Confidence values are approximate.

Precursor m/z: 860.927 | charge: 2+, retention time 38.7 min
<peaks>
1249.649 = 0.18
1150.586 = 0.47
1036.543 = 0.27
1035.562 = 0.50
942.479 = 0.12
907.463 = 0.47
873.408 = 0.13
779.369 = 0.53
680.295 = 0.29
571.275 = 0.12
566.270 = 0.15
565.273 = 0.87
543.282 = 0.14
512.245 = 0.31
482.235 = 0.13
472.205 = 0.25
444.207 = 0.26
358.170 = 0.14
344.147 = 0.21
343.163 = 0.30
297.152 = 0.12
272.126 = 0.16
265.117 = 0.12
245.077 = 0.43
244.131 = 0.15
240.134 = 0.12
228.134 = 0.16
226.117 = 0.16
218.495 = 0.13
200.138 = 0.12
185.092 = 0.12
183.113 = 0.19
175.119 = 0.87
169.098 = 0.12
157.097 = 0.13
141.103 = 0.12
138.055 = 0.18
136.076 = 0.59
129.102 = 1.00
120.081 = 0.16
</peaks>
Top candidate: AGVDEVDKKVDQFDR (confidence 99%)
PTMs: none
Calculated mass: 1719.8428 Da
Ion assignments: 120.08 immonium F, 129.10 internal GV-CO, 157.10 internal GV, 175.12 y1, 200.14 a3, 228.13 b3, 244.13 internal DK, 245.08 internal DE, 272.13 internal GVD, 343.16 b4, 344.15 internal VDE, 444.21 a5, 472.21 b5, 565.27 y4, 571.28 b6, 680.30 y5, 779.37 y6, 907.46 y7, 942.48 b9, 1035.56 y8, 1150.59 y9, 1249.65 y10

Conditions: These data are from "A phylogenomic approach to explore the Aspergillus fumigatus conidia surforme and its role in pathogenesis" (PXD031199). Recorded for this sample: material: conidial surface peptides (trypsin shaving); medium: potato dextrose agar. Proteins were digested with trypsin. The data come from Q Exactive HF.